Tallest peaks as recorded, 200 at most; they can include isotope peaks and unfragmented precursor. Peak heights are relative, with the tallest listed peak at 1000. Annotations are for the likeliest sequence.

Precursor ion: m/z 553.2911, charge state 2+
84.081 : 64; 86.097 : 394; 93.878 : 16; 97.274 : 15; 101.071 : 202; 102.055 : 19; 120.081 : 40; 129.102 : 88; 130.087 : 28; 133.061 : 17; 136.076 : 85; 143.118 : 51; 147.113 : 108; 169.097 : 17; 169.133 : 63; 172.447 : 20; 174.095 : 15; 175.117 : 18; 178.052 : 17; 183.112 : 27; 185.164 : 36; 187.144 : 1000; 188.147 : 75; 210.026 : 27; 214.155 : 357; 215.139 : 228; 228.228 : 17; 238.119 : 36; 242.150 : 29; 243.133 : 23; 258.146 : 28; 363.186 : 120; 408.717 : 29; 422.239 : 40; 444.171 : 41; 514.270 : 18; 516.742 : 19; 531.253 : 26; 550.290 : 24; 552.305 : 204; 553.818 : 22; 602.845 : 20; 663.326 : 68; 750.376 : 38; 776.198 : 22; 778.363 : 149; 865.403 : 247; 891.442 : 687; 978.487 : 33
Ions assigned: 84.081 -> imm K-NH3; 86.097 -> imm L/I; 102.055 -> imm E; 129.102 -> y1-H2O; 130.087 -> y1-NH3; 147.113 -> y1; 187.144 -> a2; 188.147 -> a2 isotope; 215.139 -> b2; 258.146 -> y2-H2O; 363.186 -> y3; 663.326 -> y6; 778.363 -> y7; 891.442 -> y8
Interpretation: TILDNSVSEK
ID confidence: 0.99
Modified residues: none
Precursor error: +1.2 ppm
Cleavages seen: 5 of 9
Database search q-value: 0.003

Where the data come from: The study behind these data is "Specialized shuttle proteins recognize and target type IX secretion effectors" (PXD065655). The biological source of the sample is Flavobacterium johnsoniae. Conditions of this sample: strain: CJ1827 (streptomycin-resistant derivative of ATCC 17061); material: cell lysate; medium: Casitone Yeast Extract (CYE); extract: anti-GFP co-immunoprecipitation after DSSO cross-linking. enzyme=trypsin. For these measurements the instrument was Q Exactive Plus. Fragment peaks have been charge-reduced to 1+ wherever their charge could be determined.